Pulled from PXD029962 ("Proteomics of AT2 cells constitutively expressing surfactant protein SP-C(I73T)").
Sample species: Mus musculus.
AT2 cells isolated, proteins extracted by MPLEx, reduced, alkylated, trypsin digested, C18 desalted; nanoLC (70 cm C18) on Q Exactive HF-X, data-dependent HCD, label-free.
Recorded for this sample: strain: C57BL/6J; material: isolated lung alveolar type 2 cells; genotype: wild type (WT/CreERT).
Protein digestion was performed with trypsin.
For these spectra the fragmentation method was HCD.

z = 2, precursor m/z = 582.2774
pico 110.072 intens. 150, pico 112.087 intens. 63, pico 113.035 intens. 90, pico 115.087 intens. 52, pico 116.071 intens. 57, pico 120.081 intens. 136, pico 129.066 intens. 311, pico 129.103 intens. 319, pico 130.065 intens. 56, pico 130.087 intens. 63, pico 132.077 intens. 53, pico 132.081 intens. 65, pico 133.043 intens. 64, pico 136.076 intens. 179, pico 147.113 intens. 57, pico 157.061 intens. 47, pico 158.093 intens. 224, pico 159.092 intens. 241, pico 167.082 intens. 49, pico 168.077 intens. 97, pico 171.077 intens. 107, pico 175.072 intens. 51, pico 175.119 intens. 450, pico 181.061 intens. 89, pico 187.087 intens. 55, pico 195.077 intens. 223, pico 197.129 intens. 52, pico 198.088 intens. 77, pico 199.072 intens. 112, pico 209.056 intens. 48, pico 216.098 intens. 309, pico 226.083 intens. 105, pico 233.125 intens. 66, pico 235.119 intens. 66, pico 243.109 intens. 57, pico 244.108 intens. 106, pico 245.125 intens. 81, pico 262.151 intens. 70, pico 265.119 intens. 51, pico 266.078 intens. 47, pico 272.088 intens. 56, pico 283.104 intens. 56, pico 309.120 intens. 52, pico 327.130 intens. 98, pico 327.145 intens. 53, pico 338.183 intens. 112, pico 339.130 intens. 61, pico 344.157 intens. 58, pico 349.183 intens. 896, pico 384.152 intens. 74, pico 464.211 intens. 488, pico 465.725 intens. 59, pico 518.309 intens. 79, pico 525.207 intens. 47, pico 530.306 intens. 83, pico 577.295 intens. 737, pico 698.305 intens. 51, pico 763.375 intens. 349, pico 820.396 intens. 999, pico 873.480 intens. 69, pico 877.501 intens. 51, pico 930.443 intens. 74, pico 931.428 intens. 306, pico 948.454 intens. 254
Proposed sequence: TNQGWLDSSR (confidence 99%)
Mods: none
Elemental formula: C48H74N16O18
Precursor error: +3.0 ppm
Share of listed intensity explained: 64%
Bonds covered: 8 of 9
From protein: Fermitin family homolog 2 (Fermt2, Q8CIB5)
Observed mass: 1162.540 Da
Residues whose order the peaks leave open: T1-N2
Fragment assignments: 175.119 is y(1) | 262.151 is y(2) | 349.183 is y(3) | 464.211 is y(4) | 577.295 is y(5) | 763.375 is y(6) | 820.396 is y(7) | 948.454 is y(8) | 216.098 is b(2) | 344.157 is b(3) | 158.093 is y(1)-NH3 | 245.125 is y(2)-NH3 | 930.443 is y(8)-H2O | 931.428 is y(8)-NH3 | 465.725 is y(8)-H2O++ | 198.088 is b(2)-H2O | 199.072 is b(2)-NH3 | 327.130 is b(3)-NH3 | 384.152 is b(4)-NH3 | 157.061 is int(SS-H2O) | 175.072 is int(SS) | 243.109 is int(NQ) | 244.108 is int(GW) | 112.087 is Imm-R-NH3 | 159.092 is Imm-W